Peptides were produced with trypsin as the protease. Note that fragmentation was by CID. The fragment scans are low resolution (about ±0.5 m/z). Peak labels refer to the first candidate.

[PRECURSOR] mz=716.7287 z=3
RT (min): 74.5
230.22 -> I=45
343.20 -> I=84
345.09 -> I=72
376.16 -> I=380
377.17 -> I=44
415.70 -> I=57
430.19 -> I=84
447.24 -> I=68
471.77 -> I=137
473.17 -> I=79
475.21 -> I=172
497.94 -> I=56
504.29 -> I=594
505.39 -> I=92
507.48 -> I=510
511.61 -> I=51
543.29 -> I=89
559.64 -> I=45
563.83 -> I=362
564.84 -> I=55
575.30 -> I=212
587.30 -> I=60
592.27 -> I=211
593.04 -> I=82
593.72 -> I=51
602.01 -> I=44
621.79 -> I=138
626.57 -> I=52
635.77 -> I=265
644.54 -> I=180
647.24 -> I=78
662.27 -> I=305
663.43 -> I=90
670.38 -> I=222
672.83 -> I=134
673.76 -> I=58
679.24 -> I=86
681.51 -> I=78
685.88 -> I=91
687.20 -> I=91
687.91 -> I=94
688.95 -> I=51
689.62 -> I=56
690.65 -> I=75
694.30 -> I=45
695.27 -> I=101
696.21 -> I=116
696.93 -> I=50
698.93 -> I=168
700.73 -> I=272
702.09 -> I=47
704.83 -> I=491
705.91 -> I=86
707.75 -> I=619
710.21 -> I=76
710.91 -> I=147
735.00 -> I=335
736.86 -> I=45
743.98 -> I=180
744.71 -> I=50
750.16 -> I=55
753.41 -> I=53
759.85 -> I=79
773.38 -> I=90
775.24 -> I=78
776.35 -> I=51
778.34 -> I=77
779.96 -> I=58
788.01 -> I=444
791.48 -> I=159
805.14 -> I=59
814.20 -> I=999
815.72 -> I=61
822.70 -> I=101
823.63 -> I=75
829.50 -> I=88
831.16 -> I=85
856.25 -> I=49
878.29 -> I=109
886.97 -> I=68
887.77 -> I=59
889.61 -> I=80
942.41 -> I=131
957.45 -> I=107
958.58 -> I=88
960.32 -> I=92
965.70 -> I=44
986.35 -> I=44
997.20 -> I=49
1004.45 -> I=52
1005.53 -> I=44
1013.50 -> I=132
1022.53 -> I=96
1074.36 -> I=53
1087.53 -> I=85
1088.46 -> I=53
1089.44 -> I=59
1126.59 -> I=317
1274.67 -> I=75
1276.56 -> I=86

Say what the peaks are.
- y1 +K[+229.1629], 376.16
- y2 +Q, 504.29
- y3 +A, 575.30
- y4 +S, 662.27
- y5 +E, 791.48
- y8 +GSS, 1022.53
- b6, 829.50
- b7 +I, 942.41
- b8 +A, 1013.50
- b8(2+), 507.48
- b9 +I, 1126.59
- b9(2+), 563.83
- b10(2+) +G, 592.27
- b11(2+) +S, 635.77
- b12(2+) +S, 679.24
- b13(2+) +E, 743.98
- y5-18, 773.38
- y8-18, 1004.45
- b2-18, 430.19
- b12-18(2+), 670.38
- b13-18(2+), 735.00
- b14-18(2+), 778.34
- y14(2+) or b15(2+), 822.70
- precursor-18(3+), 710.91
- y2 isotope, 505.39
- y4 isotope, 663.43

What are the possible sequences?
1. [+229.1629]-M[+15.9949]AGPNLIAIGSSESAQK[+229.1629] (very strong, 99%)

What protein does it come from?
N(G),N(G)-dimethylarginine dimethylaminohydrolase 1 (DDAH1, O94760, Homo sapiens), residues 180 to 196; the same sequence is also encoded elsewhere (other genes: 1).